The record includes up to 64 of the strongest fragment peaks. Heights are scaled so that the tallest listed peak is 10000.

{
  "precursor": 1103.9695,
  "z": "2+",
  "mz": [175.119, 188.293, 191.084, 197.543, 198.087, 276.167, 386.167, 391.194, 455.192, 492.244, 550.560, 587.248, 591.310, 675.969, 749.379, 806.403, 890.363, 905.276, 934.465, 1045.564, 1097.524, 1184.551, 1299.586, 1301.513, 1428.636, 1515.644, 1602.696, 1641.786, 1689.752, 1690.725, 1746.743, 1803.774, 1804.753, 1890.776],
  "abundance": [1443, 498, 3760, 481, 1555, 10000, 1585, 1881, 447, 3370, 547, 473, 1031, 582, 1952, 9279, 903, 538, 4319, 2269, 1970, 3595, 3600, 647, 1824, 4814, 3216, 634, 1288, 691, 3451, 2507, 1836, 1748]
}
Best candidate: GSATSGGSSSEDSYQGGTVTDTR - 0.99
PTMs: none
Bonds covered: 18 of 22
From protein: DUF3566 domain-containing protein (SRIMR7_19755, A0ABY3Z2A9)
Observed mass: 2205.924 Da
Residues whose order the peaks leave open: G1-T4, G17-T18
Fragment annotation: {"175.119": "y1", "198.087": "b3-H2O", "276.167": "y2", "386.167": "b5-H2O", "391.194": "y3", "492.244": "y4", "587.248": "b8-H2O", "591.310": "y5", "749.379": "y7", "806.403": "y8", "890.363": "b11-H2O", "934.465": "y9", "1097.524": "y10", "1184.551": "y11", "1299.586": "y12", "1428.636": "y13", "1515.644": "y14", "1602.696": "y15", "1689.752": "y16", "1746.743": "y17", "1803.774": "y18", "1890.776": "y19"}

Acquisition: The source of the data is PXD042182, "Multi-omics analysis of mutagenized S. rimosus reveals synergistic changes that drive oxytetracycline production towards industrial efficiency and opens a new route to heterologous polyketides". The analysed material came from Streptomyces rimosus subsp. rimosus. Sample conditions: material: cells. The proteins were cleaved with trypsin. Measured on Q Exactive HF. These are deconvoluted peaks, so an ion of higher charge, the precursor included, can appear at its 1+ m/z.